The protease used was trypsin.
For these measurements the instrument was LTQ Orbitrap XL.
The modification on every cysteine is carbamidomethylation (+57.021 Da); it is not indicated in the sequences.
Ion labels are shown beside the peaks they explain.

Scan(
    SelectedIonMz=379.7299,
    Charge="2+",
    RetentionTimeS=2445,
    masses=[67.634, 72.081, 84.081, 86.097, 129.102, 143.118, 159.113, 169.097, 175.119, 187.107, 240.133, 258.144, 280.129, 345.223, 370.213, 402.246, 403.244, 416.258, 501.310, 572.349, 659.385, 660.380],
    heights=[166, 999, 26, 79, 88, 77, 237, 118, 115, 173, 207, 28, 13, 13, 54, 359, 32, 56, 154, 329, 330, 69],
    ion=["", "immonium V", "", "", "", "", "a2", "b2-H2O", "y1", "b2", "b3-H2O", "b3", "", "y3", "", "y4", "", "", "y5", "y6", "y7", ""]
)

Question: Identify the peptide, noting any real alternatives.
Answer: VSAVGVAR [high, 99%]

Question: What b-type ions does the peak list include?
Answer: b2 and b3.

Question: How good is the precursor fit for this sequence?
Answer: The calculated m/z equals 379.7296; accordingly, the error equals +0.8 ppm.

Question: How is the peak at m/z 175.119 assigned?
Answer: The m/z 175.119 peak is y1, meaning the last residue (R), charge 1+.